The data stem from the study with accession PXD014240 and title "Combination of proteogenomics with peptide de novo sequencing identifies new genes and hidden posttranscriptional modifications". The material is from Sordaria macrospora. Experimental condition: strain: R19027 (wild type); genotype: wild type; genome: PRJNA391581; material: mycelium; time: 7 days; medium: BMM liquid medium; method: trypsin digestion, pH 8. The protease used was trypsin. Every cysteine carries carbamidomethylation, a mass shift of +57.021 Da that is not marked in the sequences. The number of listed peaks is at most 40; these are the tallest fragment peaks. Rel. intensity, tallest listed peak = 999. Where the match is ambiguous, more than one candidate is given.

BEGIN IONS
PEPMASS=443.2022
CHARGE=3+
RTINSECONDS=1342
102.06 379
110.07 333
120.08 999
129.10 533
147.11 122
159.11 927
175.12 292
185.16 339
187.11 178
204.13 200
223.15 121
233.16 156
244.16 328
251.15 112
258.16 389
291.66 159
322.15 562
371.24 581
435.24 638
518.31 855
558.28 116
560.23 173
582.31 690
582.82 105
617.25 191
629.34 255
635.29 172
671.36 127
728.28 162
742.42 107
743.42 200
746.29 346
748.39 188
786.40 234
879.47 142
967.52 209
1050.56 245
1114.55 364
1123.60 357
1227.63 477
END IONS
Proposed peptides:
- KNDSN[+0.9840]GEFIM[+15.9949]R (prob. 0.80)
- KN[+0.9840]DSNGEFIM[+15.9949]R (prob. 0.15)
The fragments leave the site open.
Protein: Ribosome maturation protein SDO1/SBDS N-terminal domain-containing protein (SMACR_04847, A5AC82); Location: 103-113; Measured neutral mass: 1326.585 Da
Fragment assignments for the leading candidate: imm. F at 120.08, y4-CH4SO at 518.31, y4 at 582.31, y3 at 435.24, y3-CH4SO at 371.24, y2 at 322.15, y2-CH4SO at 258.16, imm. E at 102.06, b7 at 746.29, y1 at 175.12, b6 at 617.25, b5 at 560.23, b7-H2O at 728.28, y4²⁺ at 291.66